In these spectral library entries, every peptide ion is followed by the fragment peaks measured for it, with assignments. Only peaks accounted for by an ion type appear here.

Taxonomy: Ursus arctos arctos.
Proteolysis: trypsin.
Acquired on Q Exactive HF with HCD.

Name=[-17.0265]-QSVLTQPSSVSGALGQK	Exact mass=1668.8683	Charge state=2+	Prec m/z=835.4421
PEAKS
'129.102','73' <y1-H2O+>
'130.086','34' <y1-NH3+>
'147.113','50' <y1+>
'197.129','93' <internal LT-H2O>
'212.103','21' <internal TQ-H2O>
'213.160','19' <internal VL>
'215.139','73' <internal LT>
'230.114','57' <internal TQ>
'258.145','27' <y2-NH3+>
'270.145','21' <a3+>
'280.130','51' <b3-H2O+>
'298.140','80' <b3+>
'325.188','34' <internal LTQ-H2O>
'332.193','71' <y3+>
'343.198','25' <internal LTQ>
'383.231','120' <a4+>
'411.224','128' <b4+>
'445.278','67' <y4+>
'494.261','259' <b5-H2O+>
'512.272','182' <b5+>
'515.781','38' <y11++>
'516.318','27' <y5+>
'570.804','38' <y12-H2O++>
'573.335','72' <y6+>
'622.323','40' <b6-H2O+>
'660.368','155' <y7+>
'759.438','44' <y8+>
'846.470','61' <y9+>
'933.500','51' <y10+>
'1012.548','58' <y11-H2O+>
'1030.553','1000' <y11+>
'1140.605','26' <y12-H2O+>
'1141.587','86' <y12-NH3+>
'1158.619','32' <y12+>
'1259.657','42' <y13+>
Conf.: 99%